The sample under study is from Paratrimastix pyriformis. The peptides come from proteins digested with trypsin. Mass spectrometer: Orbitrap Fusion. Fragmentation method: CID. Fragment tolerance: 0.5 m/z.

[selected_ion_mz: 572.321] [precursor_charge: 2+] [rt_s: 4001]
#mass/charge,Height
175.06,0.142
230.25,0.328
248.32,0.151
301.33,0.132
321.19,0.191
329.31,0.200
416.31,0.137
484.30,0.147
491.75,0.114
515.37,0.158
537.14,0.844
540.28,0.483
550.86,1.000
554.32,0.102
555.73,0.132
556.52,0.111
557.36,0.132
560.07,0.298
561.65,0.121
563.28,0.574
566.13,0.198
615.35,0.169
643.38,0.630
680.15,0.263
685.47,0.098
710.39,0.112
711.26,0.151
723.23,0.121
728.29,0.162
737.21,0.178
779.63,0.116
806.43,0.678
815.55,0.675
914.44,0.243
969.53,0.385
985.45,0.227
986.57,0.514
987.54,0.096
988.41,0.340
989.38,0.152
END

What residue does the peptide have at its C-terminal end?
R (arginine).

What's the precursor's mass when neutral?
Mass (neutral) 1142.627 Da, computed as (m/z − 1.00728) × 2.

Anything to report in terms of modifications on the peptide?
Yes. Mods: a TMT 6/10/11-plex tag on the N-terminus.

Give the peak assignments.
175.06 y1; 728.29 y5; 815.55 y6; 329.31 b1; 416.31 b2; 515.37 b3; 643.38 b4; 806.43 b5; 969.53 b6; 321.19 y2-NH3; 484.30 y3-NH3; 710.39 y5-H2O; 301.33 a1; 563.28 precursor-H2O(2+)

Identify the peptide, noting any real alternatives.
[TMT6plex]-VSVQYYR (firm, 99%)

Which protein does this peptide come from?
Flagellar associated protein (PAPYR_856, A0ABQ8USZ6), residues 81 to 87.

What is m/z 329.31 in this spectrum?
m/z: 329.31 | Ion: b1 | Description: the first residue (V), charge 1+

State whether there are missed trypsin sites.
It has none.